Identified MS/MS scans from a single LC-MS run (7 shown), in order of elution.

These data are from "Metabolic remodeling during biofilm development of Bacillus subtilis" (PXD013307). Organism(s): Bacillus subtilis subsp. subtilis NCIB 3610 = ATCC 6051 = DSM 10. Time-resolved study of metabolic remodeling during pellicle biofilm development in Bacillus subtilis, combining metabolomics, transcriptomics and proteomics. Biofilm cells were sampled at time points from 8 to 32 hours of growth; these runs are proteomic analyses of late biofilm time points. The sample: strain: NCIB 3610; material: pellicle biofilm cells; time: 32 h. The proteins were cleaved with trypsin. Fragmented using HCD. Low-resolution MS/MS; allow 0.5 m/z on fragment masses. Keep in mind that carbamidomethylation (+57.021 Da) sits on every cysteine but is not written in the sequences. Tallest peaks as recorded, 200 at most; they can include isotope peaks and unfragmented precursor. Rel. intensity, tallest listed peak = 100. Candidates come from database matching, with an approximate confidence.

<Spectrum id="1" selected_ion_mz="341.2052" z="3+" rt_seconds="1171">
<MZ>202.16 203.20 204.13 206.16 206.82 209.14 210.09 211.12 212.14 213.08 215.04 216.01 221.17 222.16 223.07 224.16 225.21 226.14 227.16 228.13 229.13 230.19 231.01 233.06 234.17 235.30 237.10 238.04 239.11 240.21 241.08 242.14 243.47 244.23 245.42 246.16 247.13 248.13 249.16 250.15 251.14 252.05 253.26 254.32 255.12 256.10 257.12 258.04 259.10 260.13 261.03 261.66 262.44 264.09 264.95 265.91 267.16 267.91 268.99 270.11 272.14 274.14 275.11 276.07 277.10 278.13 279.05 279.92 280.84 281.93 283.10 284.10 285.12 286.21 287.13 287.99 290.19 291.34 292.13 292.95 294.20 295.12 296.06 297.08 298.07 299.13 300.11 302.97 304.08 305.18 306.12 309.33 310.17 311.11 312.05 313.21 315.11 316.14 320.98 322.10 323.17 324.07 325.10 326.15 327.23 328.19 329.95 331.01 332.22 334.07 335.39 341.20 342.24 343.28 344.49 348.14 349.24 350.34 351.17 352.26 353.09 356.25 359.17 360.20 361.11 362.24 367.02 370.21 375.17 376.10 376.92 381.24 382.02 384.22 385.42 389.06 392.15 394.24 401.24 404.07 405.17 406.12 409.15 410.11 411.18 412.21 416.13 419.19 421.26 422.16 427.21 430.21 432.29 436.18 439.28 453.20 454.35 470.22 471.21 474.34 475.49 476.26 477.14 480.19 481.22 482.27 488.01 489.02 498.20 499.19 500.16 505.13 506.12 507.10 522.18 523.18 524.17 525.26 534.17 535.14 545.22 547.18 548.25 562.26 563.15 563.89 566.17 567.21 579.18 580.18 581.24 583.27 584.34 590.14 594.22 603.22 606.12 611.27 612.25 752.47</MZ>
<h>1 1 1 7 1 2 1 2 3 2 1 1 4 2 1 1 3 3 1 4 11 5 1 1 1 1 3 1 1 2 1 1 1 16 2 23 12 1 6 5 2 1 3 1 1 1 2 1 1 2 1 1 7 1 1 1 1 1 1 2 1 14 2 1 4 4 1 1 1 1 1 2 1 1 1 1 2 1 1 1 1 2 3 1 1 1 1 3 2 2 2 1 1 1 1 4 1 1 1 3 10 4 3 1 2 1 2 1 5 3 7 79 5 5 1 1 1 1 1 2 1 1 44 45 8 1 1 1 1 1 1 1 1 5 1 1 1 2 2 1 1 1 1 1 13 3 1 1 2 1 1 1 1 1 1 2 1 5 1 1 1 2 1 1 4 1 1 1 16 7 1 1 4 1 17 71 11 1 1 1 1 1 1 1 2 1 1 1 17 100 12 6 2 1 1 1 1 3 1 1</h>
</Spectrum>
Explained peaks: {"270.11": "b(2)+", "274.14": "y(2)+", "327.23": "b(3)+", "384.22": "b(4)+", "411.18": "y(3)+", "412.21": "y(3)+ iso1", "498.20": "b(5)+", "499.19": "b(5)+ iso1", "611.27": "b(6)+"}
Interpretation: RIGGNLHVR
Reliability: 0.90
Share of listed intensity explained: 8%
Source protein: Protein-arginine kinase activator protein (mcsA, P37569)

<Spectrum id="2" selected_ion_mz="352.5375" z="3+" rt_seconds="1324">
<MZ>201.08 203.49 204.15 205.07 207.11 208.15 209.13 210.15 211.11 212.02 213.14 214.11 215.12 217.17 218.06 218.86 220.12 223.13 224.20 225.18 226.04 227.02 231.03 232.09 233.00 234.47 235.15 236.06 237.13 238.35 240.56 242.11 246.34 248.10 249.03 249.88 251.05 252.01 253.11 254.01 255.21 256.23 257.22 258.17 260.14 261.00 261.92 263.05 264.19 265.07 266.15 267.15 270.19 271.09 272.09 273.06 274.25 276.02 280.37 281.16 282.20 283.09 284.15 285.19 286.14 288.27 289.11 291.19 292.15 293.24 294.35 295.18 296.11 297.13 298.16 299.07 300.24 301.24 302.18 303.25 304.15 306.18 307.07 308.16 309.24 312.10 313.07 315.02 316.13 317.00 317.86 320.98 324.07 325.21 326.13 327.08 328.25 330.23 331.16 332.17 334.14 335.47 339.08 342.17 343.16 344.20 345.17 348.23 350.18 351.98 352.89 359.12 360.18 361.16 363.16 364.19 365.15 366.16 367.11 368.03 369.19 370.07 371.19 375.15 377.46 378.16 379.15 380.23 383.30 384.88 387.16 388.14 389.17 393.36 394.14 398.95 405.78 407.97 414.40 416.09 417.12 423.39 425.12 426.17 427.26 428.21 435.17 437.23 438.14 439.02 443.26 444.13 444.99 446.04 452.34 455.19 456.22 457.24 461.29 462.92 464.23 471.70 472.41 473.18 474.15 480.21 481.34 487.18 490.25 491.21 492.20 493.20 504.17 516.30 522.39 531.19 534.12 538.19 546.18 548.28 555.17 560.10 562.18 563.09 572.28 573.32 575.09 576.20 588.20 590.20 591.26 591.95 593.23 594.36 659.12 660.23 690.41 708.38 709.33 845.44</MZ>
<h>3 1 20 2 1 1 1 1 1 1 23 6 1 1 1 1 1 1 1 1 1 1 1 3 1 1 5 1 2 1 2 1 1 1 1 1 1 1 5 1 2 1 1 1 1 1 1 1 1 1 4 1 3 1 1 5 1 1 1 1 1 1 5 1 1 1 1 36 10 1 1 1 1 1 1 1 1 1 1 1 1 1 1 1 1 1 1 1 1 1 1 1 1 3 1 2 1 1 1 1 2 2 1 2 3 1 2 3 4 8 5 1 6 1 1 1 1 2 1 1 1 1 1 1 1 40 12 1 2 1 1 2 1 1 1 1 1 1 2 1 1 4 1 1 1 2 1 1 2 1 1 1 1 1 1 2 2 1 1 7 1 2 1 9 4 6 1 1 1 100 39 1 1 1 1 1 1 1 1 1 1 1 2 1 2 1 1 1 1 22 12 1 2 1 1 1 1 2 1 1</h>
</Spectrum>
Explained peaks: {"266.15": "y(2)-H2O+", "284.15": "y(2)+", "348.23": "b(3)+", "366.16": "y(3)-NH3+", "367.11": "y(3)-NH3+ iso1", "378.16": "b(7)-H2O++ or b(7)-NH3++", "423.39": "y(7)++", "455.19": "b(8)++", "471.70": "y(8)++", "480.21": "y(4)+", "481.34": "y(4)+ iso1", "708.38": "y(6)+", "709.33": "y(6)+ iso1"}
Interpretation: LPHDIPVHK
Reliability: 0.90
Share of listed intensity explained: 13%
Source protein: Uncharacterized protein YqgN (yqgN, P54491)

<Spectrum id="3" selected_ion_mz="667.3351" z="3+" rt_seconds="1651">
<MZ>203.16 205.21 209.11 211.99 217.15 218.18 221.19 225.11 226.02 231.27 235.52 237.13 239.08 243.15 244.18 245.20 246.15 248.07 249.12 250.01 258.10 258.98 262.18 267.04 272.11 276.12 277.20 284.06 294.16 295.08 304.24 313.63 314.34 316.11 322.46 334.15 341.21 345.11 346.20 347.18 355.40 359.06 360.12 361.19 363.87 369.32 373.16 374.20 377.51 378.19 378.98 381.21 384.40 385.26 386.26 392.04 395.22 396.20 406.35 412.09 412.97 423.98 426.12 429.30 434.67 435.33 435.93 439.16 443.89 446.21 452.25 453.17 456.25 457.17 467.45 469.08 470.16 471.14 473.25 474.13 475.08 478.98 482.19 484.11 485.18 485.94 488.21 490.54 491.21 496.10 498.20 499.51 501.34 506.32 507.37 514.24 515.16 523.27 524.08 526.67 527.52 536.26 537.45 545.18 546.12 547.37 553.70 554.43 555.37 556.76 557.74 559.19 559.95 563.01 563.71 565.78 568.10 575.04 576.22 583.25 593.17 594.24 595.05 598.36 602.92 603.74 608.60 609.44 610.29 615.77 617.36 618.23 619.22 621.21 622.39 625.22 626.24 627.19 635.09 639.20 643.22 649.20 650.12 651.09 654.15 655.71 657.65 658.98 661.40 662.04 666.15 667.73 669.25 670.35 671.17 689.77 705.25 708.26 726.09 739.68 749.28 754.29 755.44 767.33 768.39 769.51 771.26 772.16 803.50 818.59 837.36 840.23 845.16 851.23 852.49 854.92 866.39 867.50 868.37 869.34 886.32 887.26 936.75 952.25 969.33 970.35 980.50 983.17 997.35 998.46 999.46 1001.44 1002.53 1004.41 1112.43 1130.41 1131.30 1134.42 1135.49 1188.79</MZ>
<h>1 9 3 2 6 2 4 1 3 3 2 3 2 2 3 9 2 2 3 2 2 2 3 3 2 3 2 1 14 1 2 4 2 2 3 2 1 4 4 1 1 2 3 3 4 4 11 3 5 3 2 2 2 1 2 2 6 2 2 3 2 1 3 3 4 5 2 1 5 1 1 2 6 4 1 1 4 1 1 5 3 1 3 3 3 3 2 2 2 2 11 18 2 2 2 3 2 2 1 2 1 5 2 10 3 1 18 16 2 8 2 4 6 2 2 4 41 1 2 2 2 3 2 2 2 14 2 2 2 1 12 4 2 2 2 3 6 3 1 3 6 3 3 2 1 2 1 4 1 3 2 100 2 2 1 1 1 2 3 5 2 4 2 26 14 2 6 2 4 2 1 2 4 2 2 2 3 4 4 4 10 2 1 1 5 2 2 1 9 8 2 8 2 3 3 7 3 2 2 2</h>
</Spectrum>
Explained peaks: {"294.16": "y(2)+", "313.63": "b(5)++", "395.22": "y(3)+", "396.20": "y(3)+ iso1", "434.67": "b(7)++", "470.16": "a(4)+", "498.20": "b(4)+", "499.51": "b(8)++", "523.27": "y(4)+", "568.10": "b(9)++", "617.36": "b(10)++", "626.24": "b(5)+", "627.19": "b(5)+ iso1", "754.29": "b(6)+", "755.44": "b(6)+ iso1", "767.33": "y(6)+", "768.39": "y(6)+ iso1", "803.50": "b(13)++", "866.39": "y(7)+", "868.37": "b(7)+", "997.35": "b(8)+", "1134.42": "b(9)+"}
Interpretation: RFGHQQNEHVPFQTFK
Reliability: 0.99
Share of listed intensity explained: 24%
Source protein: Threonine--tRNA ligase 2 (thrZ, P18256)

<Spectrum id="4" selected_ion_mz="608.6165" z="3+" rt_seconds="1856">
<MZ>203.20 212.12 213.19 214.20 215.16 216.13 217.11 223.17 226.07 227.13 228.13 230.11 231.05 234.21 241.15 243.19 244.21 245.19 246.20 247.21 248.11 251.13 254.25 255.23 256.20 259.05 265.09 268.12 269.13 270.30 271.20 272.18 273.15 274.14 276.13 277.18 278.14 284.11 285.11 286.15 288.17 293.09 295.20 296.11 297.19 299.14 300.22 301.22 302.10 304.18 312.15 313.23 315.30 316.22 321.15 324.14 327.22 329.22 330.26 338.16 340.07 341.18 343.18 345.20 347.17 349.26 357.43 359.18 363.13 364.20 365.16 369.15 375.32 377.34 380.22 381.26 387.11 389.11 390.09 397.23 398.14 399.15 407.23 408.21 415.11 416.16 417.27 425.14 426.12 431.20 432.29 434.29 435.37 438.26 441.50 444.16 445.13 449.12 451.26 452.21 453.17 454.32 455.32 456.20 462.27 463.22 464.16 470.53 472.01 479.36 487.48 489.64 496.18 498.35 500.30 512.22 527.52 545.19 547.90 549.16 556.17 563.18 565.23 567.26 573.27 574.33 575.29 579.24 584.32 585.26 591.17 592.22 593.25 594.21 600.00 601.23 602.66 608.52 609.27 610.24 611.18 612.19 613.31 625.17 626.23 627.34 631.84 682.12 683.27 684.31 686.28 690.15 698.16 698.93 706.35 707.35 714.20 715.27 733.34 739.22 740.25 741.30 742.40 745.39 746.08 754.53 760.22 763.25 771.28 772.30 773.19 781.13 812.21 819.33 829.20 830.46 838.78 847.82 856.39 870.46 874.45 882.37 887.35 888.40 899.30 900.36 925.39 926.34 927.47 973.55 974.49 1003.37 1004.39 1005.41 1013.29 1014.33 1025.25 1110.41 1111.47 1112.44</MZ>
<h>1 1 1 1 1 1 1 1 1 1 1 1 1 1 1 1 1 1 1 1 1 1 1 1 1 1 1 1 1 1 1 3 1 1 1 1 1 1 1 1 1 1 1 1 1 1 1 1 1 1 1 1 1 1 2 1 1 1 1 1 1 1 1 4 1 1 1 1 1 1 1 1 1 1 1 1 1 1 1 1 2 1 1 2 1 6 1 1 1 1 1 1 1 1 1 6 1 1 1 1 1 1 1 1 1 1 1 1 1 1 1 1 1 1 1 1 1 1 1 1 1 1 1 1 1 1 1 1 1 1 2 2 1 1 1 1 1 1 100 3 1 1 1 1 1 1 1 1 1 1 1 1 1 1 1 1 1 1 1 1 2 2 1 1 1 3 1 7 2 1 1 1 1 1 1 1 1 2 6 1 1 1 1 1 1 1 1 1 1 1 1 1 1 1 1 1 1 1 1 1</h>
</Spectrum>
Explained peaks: {"272.18": "a(2)+", "288.17": "y(2)+", "300.22": "b(2)+", "451.26": "y(3)+", "452.21": "y(3)+ iso1", "556.17": "y(8)++", "714.20": "b(5)+", "715.27": "b(5)+ iso1", "763.25": "y(11)++", "771.28": "y(5)+", "772.30": "y(5)+ iso1", "899.30": "y(6)+", "900.36": "y(6)+ iso1", "925.39": "b(7)+"}
Interpretation: LWEREPNQCCYLR
Reliability: 0.99
Share of listed intensity explained: 8%
Source protein: Adenosine 5'-phosphosulfate reductase 1 (cysH, P94498)

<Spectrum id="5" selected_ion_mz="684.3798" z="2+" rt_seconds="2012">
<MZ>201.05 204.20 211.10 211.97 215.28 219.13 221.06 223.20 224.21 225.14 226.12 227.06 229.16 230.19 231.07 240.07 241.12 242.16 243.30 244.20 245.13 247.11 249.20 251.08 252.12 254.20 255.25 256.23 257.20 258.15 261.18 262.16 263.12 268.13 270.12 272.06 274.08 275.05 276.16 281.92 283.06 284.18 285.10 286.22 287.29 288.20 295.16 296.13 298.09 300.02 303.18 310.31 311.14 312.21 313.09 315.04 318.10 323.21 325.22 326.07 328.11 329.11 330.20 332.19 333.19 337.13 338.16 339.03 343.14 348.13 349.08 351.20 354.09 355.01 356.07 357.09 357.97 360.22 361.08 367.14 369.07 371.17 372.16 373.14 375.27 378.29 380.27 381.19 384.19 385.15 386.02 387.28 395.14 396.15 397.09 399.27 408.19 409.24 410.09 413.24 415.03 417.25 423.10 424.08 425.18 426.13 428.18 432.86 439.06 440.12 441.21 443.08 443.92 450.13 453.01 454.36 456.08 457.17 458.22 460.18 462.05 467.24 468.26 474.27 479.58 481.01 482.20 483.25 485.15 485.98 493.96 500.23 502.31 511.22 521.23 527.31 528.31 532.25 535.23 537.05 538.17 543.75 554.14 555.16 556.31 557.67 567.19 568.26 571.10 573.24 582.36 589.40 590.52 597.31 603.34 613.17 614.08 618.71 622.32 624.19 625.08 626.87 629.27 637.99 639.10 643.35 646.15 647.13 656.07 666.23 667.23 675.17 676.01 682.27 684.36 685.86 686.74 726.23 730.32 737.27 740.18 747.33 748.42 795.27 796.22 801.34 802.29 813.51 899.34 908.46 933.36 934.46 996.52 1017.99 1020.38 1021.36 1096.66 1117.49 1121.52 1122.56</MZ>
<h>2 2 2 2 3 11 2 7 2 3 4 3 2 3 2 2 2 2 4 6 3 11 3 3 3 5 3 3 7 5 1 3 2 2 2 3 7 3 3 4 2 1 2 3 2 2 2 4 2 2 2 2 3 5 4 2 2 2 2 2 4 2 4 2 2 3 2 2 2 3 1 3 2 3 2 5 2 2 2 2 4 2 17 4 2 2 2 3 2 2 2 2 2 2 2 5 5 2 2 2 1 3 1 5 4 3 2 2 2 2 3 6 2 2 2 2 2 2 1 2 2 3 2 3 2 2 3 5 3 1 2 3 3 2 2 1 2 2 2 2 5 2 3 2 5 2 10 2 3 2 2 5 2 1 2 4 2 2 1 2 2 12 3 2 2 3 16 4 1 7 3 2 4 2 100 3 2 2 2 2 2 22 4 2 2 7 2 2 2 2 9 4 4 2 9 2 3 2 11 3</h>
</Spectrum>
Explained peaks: {"254.20": "a(3)+", "257.20": "y(2)-H2O+", "351.20": "b(4)-H2O+", "369.07": "b(4)+", "372.16": "y(3)+", "373.14": "y(3)+ iso1", "408.19": "b(5)-H2O+", "737.27": "b(8)-H2O+", "813.51": "y(7)+", "996.52": "b(10)+"}
Interpretation: [-17.0265]-QAVSGESIKLPQK
Reliability: 0.90
Share of listed intensity explained: 7%
Source protein: Plipastatin synthase subunit B (ppsB, P39846)

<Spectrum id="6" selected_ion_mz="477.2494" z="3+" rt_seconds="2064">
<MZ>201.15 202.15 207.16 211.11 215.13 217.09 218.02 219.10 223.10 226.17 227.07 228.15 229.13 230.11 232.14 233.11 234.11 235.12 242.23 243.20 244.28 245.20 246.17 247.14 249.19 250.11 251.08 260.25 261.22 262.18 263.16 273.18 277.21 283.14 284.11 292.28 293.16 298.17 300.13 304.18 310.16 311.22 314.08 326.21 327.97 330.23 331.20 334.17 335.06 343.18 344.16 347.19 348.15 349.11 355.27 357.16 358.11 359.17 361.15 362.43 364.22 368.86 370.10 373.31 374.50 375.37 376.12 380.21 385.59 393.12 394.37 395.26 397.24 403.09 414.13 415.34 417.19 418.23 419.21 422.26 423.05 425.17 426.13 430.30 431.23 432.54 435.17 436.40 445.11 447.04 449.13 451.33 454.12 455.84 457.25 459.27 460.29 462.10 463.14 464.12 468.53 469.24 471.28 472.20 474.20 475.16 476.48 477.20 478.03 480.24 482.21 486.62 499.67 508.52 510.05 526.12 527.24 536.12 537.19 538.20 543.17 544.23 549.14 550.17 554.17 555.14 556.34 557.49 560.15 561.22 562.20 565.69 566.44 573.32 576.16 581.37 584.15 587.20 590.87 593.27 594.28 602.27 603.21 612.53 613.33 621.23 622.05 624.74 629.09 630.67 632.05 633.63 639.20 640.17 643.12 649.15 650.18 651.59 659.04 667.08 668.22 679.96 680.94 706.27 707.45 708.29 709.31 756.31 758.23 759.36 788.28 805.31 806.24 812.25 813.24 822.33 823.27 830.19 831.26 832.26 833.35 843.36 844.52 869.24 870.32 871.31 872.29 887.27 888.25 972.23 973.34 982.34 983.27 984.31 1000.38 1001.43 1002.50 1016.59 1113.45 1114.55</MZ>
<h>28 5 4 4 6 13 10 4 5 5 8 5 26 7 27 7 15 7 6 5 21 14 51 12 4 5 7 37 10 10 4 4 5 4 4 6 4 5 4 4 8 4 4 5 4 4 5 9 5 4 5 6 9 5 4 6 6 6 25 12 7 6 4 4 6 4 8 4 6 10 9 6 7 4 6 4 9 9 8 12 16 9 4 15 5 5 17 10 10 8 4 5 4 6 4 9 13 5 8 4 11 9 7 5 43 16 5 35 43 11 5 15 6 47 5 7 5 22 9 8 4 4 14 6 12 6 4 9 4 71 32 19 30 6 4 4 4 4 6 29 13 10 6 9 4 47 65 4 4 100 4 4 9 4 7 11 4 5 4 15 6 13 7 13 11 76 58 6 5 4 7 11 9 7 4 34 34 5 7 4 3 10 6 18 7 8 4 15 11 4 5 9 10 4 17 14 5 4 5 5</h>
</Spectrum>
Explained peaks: {"260.25": "y(2)+", "300.13": "b(3)+", "373.31": "y(3)+", "422.26": "y(7)++", "430.30": "y(4)+", "431.23": "y(4)+ iso1", "508.52": "y(9)++", "587.20": "b(6)+", "593.27": "y(5)+", "594.28": "y(5)+ iso1", "630.67": "y(11)++", "679.96": "y(12)++", "706.27": "y(6)+ or b(7)-H2O+", "843.36": "y(7)+", "844.52": "y(7)+ iso1", "1000.38": "b(9)+"}
Interpretation: AVEDGDHIYGIIK
Reliability: 0.99
Share of listed intensity explained: 15%
Source protein: Polyketide synthase PksL (pksL, Q05470)

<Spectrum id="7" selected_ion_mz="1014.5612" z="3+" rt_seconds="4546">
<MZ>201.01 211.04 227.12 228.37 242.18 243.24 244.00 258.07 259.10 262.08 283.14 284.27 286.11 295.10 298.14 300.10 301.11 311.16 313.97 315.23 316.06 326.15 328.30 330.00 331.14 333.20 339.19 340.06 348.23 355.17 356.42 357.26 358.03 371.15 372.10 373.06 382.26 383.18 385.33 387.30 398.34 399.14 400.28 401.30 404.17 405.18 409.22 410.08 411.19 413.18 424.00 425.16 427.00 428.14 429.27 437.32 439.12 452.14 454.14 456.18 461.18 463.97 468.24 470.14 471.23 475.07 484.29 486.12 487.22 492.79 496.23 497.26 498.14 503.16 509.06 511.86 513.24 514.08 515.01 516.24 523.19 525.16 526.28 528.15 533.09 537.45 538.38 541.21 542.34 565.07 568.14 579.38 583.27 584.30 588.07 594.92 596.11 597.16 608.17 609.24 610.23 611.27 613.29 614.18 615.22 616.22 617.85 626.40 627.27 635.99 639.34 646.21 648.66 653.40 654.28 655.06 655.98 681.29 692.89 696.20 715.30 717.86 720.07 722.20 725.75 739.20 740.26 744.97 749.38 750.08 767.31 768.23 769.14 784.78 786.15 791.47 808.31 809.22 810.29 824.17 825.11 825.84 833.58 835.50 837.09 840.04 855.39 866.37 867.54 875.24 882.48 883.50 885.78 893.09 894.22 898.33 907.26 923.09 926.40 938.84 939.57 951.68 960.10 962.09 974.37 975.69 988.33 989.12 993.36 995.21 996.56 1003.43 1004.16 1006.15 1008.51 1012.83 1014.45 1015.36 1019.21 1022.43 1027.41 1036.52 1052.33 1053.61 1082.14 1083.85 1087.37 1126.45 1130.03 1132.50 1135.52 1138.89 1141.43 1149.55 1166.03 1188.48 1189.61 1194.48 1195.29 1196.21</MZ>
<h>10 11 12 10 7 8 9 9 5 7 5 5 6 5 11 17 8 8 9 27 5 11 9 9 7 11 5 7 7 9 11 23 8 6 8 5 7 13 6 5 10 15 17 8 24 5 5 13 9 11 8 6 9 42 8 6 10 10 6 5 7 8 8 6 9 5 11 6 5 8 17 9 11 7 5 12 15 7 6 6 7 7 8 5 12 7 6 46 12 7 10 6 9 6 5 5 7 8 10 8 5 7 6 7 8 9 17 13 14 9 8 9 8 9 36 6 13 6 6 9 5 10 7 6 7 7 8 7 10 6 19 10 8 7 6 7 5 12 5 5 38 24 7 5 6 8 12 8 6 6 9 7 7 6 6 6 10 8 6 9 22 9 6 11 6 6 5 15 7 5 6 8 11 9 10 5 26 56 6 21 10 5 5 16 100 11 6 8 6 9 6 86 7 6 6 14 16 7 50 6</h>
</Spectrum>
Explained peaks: {"258.07": "y(2)-H2O+", "333.20": "y(3)+", "404.17": "y(4)+", "428.14": "b(5)+", "429.27": "b(5)+ iso1", "513.24": "a(6)+", "533.09": "y(5)+", "541.21": "b(6)+", "542.34": "b(6)+ iso1", "646.21": "y(6)+", "654.28": "b(7)+", "749.38": "b(8)-H2O+", "767.31": "b(8)+", "768.23": "b(8)+ iso1", "825.11": "y(14)++", "882.48": "y(15)++", "938.84": "y(16)++", "1188.48": "y(10)+"}
Interpretation: IGADAILLIGEVLDPLHLHELYLEAGEK
Reliability: 0.99
Share of listed intensity explained: 16%
Source protein: Indole-3-glycerol phosphate synthase (trpC, P03964)